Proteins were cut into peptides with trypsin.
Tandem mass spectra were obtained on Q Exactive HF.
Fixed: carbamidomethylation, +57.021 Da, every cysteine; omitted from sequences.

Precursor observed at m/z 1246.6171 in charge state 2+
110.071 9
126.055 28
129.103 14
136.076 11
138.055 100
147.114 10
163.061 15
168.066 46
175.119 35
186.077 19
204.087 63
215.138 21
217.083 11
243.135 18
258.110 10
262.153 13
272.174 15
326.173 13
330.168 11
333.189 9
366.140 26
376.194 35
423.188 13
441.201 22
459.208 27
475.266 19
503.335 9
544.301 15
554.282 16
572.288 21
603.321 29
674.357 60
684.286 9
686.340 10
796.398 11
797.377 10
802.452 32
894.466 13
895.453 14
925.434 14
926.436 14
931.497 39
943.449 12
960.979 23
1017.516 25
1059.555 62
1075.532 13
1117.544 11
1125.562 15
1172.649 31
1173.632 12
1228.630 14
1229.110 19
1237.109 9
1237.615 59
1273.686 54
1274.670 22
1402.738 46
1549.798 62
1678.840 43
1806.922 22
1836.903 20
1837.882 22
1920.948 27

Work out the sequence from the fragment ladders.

Precursor m/z 1246.6171 at 2+ works out to 2491.220 Da neutral mass.

Starting from water plus a proton (19.018), the y series reads from the C-terminus:
y1 175.119: +156.101 = R
y2 262.153: +87.034 = S
y3 376.194: +114.041 = N
y4 475.266: +99.072 = V
y5 603.321: +128.055 = Q
y6 674.357: +71.036 = A
y7 802.452: +128.095 = K
y8 931.497: +129.045 = E
y9 1059.555: +128.058 = Q
y10 1172.649: +113.094 = L/I
y11 1273.686: +101.037 = T
y12 1402.738: +129.052 = E
y13 1549.798: +147.060 = F
y14 1678.840: +129.042 = E
y16 1920.948: +242.108 = a gap that could be E + L/I, or N + Q
MH+ exceeds the last y ion by 571.28, corresponding to an unresolved gap

b series read N-terminus first; origin at a proton (1.007):
b2 243.135: +242.128 = a gap that could be E + L/I, or K + N
b4 459.208: +216.073 = a gap that could be D + T, or E + S
b5 572.288: +113.080 = L/I
b6 686.340: +114.052 = N
b8 943.449: +257.109 = a gap that could be A + W, or E + Q

b 686.340 plus y 1678.840 differs from the neutral mass plus two protons by 128.05 = Q

From these steps alone: [242.128 Da][216.073 Da]LNQEFETLQEKAQVNSR. Any L could be I.

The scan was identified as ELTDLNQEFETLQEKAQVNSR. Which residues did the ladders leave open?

- EL: calculated 242.127, observed 242.128
- TD: calculated 216.075, observed 216.073
Its calculated mass is 2491.219 Da, and the precursor gives 2491.220.

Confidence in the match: secure
Ions assigned: y1 = 175.119, y2 = 262.153, y3 = 376.194, y4 = 475.266, y5 = 603.321, y6 = 674.357, y7 = 802.452, y8 = 931.497, y9 = 1059.555, y10 = 1172.649, y11 = 1273.686, y12 = 1402.738, y13 = 1549.798, y14 = 1678.840, y15 = 1806.922, y16 = 1920.948, y16++ = 960.979, y17++ = 1017.516, y19++ = 1125.562, b2 = 243.135, b4 = 459.208, b5 = 572.288, b6 = 686.340, b8 = 943.449, y15-NH3++ = 895.453, b3-H2O = 326.173, b4-H2O = 441.201, b5-H2O = 554.282, b7-NH3 = 797.377, b8-H2O = 925.434, a2 = 215.138, a5 = 544.301, prec-H2O++ = 1237.615, internal TD = 217.083, internal QE = 258.110, internal LTD = 330.168, b8-H2O isotope = 926.436